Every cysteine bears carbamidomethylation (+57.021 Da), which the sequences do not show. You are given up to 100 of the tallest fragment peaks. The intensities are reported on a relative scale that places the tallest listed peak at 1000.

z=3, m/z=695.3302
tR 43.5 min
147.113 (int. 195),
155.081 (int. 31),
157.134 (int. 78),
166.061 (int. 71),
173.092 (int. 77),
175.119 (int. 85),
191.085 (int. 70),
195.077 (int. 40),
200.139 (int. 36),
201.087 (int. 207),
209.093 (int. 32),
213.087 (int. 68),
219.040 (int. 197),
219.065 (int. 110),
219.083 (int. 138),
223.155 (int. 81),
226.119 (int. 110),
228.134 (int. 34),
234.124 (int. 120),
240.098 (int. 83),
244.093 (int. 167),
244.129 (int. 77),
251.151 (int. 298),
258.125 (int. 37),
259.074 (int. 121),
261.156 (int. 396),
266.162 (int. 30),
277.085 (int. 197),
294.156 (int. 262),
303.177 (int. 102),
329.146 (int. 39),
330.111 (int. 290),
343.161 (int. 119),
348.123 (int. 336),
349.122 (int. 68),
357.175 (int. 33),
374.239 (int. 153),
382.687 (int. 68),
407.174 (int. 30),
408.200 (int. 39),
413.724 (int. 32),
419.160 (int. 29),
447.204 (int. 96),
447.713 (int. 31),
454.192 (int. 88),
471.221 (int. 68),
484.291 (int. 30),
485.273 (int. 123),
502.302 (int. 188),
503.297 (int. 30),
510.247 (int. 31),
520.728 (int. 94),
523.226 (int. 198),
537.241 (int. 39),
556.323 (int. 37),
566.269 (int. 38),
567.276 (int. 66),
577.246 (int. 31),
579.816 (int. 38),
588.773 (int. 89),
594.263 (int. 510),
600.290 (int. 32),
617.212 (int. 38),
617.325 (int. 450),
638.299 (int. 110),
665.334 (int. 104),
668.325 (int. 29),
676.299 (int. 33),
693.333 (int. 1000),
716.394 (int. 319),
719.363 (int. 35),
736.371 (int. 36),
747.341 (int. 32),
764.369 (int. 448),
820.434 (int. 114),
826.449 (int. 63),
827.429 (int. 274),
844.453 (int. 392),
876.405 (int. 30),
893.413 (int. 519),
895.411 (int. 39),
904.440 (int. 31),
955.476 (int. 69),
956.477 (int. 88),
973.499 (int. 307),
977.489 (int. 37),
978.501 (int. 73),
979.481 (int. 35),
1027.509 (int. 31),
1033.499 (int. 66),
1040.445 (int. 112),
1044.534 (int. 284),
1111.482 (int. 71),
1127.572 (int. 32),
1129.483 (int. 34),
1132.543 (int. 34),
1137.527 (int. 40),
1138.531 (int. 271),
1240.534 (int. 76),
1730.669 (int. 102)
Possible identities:
1. KHNDAVDEMAEQVDQLNK (very high, 99%)
Elemental formula: C85H138N26O33S
Monoisotopic mass: 2082.9640 Da
Precursor mass error: +2.3 ppm
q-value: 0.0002
Source protein: RH59876p (Mhc-RB, B8A423)
Species: Drosophila melanogaster
Observed mass: 2082.969 Da
Ions assigned: 617.325 (y5), 261.156 (y2), 844.453 (y7), 716.394 (y6), 973.499 (y8), 1044.534 (y9), 827.429 (y7-NH3), 147.113 (y1), 502.302 (y4), 374.239 (y3), 485.273 (y4-NH3), 343.161 (int. QVD), 1040.445 (b9), 665.334 (b6), 520.728 (b9++), 956.477 (y8-NH3), 244.129 (y2-NH3), 1240.534 (b11), 1111.482 (b10), 955.476 (y8-H2O), 471.221 (int. QVDQ), 826.449 (y7-H2O), 329.146 (int. AEQ), 566.269 (b5), 357.175 (int. EQV), 413.724 (y7-H2O++), 1027.509 (y9-NH3), 484.291 (y4-H2O), 266.162 (b2)

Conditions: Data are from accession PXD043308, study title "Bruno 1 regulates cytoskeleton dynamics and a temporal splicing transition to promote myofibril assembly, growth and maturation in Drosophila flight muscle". The sample material stems from Drosophila melanogaster. Proteolysis: trypsin. The instrument was Q Exactive HF, and the fragmentation method was HCD.